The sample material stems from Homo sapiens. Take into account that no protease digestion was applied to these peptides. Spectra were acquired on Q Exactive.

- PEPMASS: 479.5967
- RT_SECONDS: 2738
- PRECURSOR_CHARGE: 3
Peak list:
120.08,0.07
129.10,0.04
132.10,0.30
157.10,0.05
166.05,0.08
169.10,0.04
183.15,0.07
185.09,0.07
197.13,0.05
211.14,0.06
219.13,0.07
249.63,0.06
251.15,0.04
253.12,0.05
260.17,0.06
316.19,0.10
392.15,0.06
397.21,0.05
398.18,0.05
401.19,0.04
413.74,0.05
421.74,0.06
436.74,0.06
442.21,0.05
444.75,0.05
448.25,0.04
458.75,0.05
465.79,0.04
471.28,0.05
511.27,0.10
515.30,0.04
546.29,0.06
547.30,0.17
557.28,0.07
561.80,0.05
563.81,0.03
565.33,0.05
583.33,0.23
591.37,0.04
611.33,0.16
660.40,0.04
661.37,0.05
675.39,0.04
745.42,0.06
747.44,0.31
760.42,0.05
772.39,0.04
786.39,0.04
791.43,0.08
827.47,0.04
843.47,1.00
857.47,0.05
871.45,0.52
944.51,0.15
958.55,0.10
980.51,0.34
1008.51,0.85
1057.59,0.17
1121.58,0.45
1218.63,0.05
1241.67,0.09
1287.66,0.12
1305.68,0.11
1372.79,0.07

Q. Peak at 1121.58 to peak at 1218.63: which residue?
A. Spacing 97.05 -> proline (P), residue mass 97.05.

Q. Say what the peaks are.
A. {"132.10": "y1 +I", "219.13": "y2 +S", "316.19": "y3 +P", "401.19": "b3 +M(+15.99)PR", "249.63": "b4²⁺ +P", "611.33": "b5 +L", "871.45": "b7 +PY", "1008.51": "b8 +H", "1121.58": "b9 +L", "1218.63": "b10 +P", "1305.68": "b11 +S", "944.51": "b8-CH4SO", "1057.59": "b9-CH4SO", "1241.67": "b11-CH4SO", "1287.66": "b11-H2O", "980.51": "a8", "398.18": "internal-PYH", "511.27": "internal-LPYH"}

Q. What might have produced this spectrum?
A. M(+15.99)PRPLPYHLPSI
Assignment confidence: 99%

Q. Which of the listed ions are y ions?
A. y1, y2 and y3.